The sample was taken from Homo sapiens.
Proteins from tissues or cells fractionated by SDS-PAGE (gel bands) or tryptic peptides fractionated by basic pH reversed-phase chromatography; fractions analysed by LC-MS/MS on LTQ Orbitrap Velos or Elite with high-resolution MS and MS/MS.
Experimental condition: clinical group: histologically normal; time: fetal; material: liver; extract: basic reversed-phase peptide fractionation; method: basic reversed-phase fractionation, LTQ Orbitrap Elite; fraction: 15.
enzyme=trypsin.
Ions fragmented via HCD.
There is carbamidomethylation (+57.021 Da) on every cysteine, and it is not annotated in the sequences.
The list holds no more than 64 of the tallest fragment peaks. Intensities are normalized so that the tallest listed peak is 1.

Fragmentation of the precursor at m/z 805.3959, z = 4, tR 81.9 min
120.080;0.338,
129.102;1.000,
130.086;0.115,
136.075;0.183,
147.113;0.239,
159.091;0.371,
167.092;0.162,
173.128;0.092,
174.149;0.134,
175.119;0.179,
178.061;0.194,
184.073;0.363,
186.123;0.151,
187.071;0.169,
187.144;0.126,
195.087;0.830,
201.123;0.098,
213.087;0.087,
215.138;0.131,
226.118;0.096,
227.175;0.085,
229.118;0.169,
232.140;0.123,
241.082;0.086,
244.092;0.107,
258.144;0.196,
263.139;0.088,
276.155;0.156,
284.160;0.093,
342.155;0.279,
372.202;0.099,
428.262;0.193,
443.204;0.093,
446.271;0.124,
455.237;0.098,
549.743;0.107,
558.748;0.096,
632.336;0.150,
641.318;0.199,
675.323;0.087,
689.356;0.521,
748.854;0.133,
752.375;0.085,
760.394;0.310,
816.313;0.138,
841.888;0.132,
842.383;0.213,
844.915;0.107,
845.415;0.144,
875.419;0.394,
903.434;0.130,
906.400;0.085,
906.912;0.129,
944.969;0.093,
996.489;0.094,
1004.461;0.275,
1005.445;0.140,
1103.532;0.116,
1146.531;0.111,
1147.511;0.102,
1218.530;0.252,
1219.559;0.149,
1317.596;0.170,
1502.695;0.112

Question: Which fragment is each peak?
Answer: y1+ = 175.119, y2+ = 232.140, y4+ = 446.271, y6+ = 632.336, y7+ = 689.356, y8+ = 760.394, y9+ = 875.419, y10+ = 1004.461, y11+ = 1103.532, y16++ = 844.915, y18++ = 944.969, b2+ = 195.087, b3+ = 342.155, b4+ = 443.204, b7+ = 816.313, b10++ = 558.748, y4-H2O+ = 428.262, b10-H2O++ = 549.743, a2+ = 167.092, SL-CO internal = 173.128, GK internal = 186.123, DA internal = 187.071, TI-CO internal = 187.144, SL internal = 201.123, TI internal = 215.138, VE internal = 229.118, DAG internal = 244.092, WGK internal = 372.202, imm(F) = 120.080, imm(W) = 159.091, y16++ M+1 = 845.415

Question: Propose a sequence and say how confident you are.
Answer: {"GHFTEEDKATITSLWGKVN[Deamidated]VEDAGGETLGR": "secure, 99%"}

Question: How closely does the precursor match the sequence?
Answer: That is an error of +0.5 ppm, since the calculated m/z is 805.3955.

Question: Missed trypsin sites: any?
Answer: 2 altogether: after K8 and K17.

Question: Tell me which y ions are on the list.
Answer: y1, y2, y4, y6, y7, y8, y9, y10, y11, y16 and y18.